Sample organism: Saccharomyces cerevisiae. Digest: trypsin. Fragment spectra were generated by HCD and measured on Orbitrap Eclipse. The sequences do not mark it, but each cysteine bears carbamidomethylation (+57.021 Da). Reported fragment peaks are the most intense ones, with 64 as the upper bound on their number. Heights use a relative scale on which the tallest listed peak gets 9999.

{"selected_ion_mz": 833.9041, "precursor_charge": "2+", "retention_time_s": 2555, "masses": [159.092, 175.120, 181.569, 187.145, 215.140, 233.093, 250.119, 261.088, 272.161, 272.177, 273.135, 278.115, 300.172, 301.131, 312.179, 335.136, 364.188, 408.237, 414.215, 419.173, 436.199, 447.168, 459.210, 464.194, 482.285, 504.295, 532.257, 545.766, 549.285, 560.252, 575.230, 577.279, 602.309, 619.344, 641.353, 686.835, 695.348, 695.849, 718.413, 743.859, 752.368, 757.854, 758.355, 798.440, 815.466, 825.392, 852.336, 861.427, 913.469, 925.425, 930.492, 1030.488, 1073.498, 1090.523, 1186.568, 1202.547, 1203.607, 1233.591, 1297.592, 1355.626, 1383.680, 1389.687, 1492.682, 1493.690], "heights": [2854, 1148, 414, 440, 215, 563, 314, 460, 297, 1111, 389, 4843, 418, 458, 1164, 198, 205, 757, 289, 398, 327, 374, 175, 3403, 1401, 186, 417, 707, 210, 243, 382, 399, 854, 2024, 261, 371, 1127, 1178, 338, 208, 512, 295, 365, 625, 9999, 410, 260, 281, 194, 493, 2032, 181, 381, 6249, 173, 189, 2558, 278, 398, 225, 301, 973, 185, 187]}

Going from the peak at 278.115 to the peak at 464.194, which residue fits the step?
Spacing 186.079 -> tryptophan (W), residue mass 186.079.

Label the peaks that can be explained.
159.092 (immonium W); 175.120 (y1); 250.119 (a2); 261.088 (b2-NH3); 272.177 (internal WI-CO); 273.135 (internal NW-CO); 278.115 (b2); 300.172 (internal WI); 301.131 (internal NW); 312.179 (y2); 408.237 (y6^2); 414.215 (internal NWI); 436.199 (a3); 447.168 (b3-NH3); 464.194 (b3); 482.285 (y3); 504.295 (internal PVHK(ac)); 545.766 (y8^2); 549.285 (a4); 560.252 (b4-NH3); 575.230 (internal WICD); 577.279 (b4); 602.309 (y9^2); 619.344 (y4); 641.353 (internal PVHK(ac)H); 686.835 (y10-NH3^2); 695.348 (y10^2); 695.849 (y10^2 M+1); 718.413 (y5); 743.859 (y11-NH3^2); 752.368 (y11^2); 798.440 (y6-NH3); 815.466 (y6); 825.392 (prec-NH3^2); 852.336 (b6); 913.469 (y7-NH3); 930.492 (y7); 1073.498 (y8-NH3); 1090.523 (y8); 1203.607 (y9); 1355.626 (b10); 1389.687 (y10); 1492.682 (b11); 1493.690 (b11 M+1)

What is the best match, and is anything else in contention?
YNWICDPVHK(ac)HR [very high, 99%]

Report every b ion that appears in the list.
b2, b3, b4, b6, b10 and b11.

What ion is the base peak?
The peak at m/z 815.466 belongs to y6, i.e. the last 6 residues (PVHKHR), charge 1+.

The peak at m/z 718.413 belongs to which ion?
m/z 718.413 = y5; the last 5 residues (VHKHR), charge 1+.